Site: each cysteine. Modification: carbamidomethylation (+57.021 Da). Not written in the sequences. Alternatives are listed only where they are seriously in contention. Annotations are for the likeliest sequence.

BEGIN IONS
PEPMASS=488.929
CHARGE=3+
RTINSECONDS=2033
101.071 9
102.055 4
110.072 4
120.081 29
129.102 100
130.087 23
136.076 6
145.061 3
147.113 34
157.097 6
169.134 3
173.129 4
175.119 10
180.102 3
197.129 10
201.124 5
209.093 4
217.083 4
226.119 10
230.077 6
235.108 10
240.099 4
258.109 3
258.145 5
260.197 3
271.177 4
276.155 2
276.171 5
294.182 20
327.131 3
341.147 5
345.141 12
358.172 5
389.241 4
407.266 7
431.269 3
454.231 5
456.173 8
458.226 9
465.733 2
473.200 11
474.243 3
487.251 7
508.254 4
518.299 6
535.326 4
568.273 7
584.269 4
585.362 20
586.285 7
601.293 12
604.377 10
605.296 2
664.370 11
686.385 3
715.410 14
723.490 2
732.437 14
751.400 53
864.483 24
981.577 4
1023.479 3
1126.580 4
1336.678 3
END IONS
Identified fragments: y1 at 147.113, y2 at 294.182, y3 at 407.266, y4 at 535.326, y5 at 664.370, y6 at 751.400, y7 at 864.483, y11 at 1336.678, b3 at 358.172, b4 at 473.200, b5 at 601.293, b8^2 at 465.733, y1-H2O at 129.102, y1-NH3 at 130.087, y2-H2O at 276.171, y4-NH3 at 518.299, b2-NH3 at 226.119, b3-NH3 at 341.147, b4-NH3 at 456.173, b5-NH3 at 584.269, int. LS-CO at 173.129, int. LS at 201.124, int. SE at 217.083, int. ND at 230.077, int. EQ-H2O at 240.099, int. EQ at 258.109, int. SEQ-H2O at 327.131, int. SEQ at 345.141, int. LSEQ at 458.226, imm(Q) at 101.071, imm(E) at 102.055, imm(F) at 120.081
Peptide candidates:
1. KNDDKLSEQLFK - 99%
Modifications: none
Intensity explained: 70%
Cleavages seen: 10 of 11
Source protein: Elongation factor G (fusA, A0A0B7GUM4)
Residues: 410-421
Measured neutral mass: 1463.765 Da

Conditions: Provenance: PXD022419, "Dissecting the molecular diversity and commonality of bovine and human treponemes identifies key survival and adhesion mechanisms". Recorded for this sample: organism: Treponema phagedenis; material: cell pellet. Cleavage enzyme: trypsin. Spectrometer: Q Exactive.